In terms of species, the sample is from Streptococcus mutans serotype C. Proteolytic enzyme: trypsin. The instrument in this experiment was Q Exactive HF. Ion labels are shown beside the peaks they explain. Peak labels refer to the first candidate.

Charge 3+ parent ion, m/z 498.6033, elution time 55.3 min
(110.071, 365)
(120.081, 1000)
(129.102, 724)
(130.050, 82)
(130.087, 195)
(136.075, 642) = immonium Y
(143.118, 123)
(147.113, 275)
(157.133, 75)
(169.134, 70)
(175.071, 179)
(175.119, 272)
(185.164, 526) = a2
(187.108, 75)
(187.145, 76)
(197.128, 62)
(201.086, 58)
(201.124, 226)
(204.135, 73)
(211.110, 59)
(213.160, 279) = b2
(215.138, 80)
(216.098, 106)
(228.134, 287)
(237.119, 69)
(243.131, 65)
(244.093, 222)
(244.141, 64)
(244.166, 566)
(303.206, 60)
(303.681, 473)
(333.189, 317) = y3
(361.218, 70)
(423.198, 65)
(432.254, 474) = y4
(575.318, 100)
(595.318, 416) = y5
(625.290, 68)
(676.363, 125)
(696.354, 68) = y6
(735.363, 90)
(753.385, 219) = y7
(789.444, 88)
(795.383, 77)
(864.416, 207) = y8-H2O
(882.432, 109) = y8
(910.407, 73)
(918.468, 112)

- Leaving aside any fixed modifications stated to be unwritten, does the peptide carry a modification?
  No modification to report.

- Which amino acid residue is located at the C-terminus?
  Alanine, A.

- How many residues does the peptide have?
  The peptide is 14 residues long.

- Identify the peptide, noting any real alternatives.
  {"LVINTAEGTYVSRA": 0.99}

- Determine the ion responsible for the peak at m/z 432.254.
  m/z 432.254 is identified as y4, representing the last 4 residues (VSRA), charge 1+.

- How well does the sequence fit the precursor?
  m/z (calc) = 498.6035; error = -0.3 ppm.